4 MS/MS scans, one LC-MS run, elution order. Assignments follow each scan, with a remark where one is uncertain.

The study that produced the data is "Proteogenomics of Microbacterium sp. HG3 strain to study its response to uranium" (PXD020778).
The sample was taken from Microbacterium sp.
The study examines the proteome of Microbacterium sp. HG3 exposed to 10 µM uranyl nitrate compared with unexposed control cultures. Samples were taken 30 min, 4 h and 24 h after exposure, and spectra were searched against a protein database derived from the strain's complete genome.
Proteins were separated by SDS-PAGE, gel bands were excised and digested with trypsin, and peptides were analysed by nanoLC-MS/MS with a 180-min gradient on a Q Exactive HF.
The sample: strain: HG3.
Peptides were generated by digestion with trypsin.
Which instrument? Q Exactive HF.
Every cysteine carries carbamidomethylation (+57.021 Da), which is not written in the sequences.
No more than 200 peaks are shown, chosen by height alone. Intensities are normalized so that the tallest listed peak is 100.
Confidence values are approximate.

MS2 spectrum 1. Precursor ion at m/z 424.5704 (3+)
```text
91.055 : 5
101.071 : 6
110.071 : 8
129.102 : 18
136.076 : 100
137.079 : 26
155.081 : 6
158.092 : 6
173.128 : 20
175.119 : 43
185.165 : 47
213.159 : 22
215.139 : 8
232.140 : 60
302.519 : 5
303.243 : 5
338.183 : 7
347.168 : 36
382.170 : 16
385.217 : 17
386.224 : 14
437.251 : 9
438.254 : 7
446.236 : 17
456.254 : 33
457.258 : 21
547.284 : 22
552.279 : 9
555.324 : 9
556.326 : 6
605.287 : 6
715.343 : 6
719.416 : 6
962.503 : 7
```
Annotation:
y1 +R	175.119
y2 +G	232.140
y3 +N(+0.98)	347.168
y4 +V	446.236
y5 +T	547.284
b2 +IV	213.159
y1-NH3	158.092
a2	185.165
internal PG	155.081
internal TI	215.139
Peptide matches: {"IVPGSGTITVN(+0.98)GR": 0.80, "LVPGSGTITVN(+0.98)GR": 0.20}
Neutral mass: 1270.689 Da

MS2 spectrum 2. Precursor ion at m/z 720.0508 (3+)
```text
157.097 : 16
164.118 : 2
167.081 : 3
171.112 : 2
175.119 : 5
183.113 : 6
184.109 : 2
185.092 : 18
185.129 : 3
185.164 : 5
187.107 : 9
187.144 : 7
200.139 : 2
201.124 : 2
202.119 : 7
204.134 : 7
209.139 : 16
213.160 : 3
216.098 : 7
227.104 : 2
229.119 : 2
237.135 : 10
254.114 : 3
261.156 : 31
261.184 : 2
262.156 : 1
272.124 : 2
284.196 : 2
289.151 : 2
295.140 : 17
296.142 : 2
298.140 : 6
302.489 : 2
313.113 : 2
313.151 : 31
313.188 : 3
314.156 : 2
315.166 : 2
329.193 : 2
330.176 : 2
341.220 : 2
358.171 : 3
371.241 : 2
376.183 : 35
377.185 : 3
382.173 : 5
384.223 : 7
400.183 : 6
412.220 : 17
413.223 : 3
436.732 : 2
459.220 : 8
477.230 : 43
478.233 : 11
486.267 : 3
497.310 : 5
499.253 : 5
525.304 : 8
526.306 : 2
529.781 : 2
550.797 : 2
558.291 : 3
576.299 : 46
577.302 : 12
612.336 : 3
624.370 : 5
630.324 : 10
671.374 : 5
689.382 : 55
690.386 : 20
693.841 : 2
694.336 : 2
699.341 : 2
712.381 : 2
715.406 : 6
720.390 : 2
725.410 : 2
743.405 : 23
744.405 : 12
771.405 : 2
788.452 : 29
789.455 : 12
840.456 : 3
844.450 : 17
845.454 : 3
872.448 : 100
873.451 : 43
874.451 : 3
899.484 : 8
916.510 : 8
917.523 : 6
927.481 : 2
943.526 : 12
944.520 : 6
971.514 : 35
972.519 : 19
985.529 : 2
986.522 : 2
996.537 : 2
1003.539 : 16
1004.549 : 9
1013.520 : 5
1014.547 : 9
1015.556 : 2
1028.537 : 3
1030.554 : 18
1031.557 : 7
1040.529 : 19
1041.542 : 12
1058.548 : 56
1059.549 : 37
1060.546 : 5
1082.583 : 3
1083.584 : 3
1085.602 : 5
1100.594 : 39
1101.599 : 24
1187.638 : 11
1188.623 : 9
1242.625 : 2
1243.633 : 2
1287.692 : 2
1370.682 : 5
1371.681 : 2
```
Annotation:
y2 +GK	204.134
y3 +G	261.156
y4 +N(+0.98)	376.183
y5 +T	477.230
y6 +V	576.299
y7 +I	689.382
y8 +V	788.452
y9 +Q	916.510
y10 +S	1003.539
y11 +P	1100.594
y11 2+	550.797
b3 +TLR	371.241
b4 +D	486.267
b6 +SG	630.324
b7 +L	743.405
b8 +E	872.448
b9 +V	971.514
b10 +S	1058.548
b10 2+	529.781
b12 +PS	1242.625
b13 +Q	1370.682
y2-NH3	187.107
y4-H2O	358.171
y5-H2O	459.220
y6-H2O	558.291
y7-H2O	671.374
y9-NH3	899.484
y10-H2O	985.529
y11-H2O	1082.583
b10-H2O	1040.529
a2	187.144
a7	715.406
a8	844.450
a9	943.526
a10	1030.554
internal SP-CO	157.097
internal SP-H2O	167.081
internal GL	171.112
internal VT-H2O	183.113
internal SP	185.092
internal VI-CO	185.164
internal VT	201.124
internal VI	213.160
internal SQ	216.098
internal EV	229.119
internal SPS-H2O	254.114
internal SPS	272.124
internal PSQ-H2O	295.140
internal PSQ	313.151
internal SQV	315.166
internal QVI	341.220
internal SPSQ	400.183
internal PSQV	412.220
internal PSQVI	525.304
internal PSQVIV	624.370
internal PSQ-H2O isotope	296.142
internal PSQ isotope	314.156
y4 isotope	377.185
internal PSQV isotope	413.223
y5 isotope	478.233
internal PSQVI isotope	526.306
y6 isotope	577.302
y7 isotope	690.386
b7 isotope	744.405
y8 isotope	789.455
a8 isotope	845.454
b8 isotope	873.451
b8 2nd isotope	874.451
b9 isotope	972.519
y10 isotope	1004.549
a10 isotope	1031.557
b10 isotope	1059.549
b10 2nd isotope	1060.546
y11-H2O isotope	1083.584
y11 isotope	1101.599
b12 isotope	1243.633
b13 isotope	1371.681
Peptide matches: {"TLRDSGLEVSPSQVIVTN(+0.98)GGK": 0.99}
Formula: C91H156N26O34; Precursor mass error: +1.3 ppm; Neutral mass: 2157.131 Da

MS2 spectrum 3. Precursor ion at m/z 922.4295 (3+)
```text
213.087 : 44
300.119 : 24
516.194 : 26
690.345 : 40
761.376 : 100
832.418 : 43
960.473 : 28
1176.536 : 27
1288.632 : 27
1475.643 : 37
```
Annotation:
y6	690.345
y7 +A	761.376
y8 +A	832.418
y9 +Q	960.473
y11 +TD	1176.536
b2-H2O	213.087
Peptide matches: {"ETAIDELDTVADPDTTDQAASEALDR via the M+3 peak": 0.60}
Neutral mass: 2764.267 Da (M+3 peak)

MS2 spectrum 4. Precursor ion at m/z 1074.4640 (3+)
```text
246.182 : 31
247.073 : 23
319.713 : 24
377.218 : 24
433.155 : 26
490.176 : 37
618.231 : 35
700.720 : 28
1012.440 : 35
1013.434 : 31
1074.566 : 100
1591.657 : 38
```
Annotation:
y2 +VK	246.182
y3 +M	377.218
b2 +MD	247.073
b3 +W	433.155
b4 +G	490.176
b5 +Q	618.231
Peptide matches: {"MDWGQPLFGYDFGDPDSRNDDDSAAAMVK via the M+1 peak": 0.60}
Neutral mass: 3220.370 Da (M+1 peak)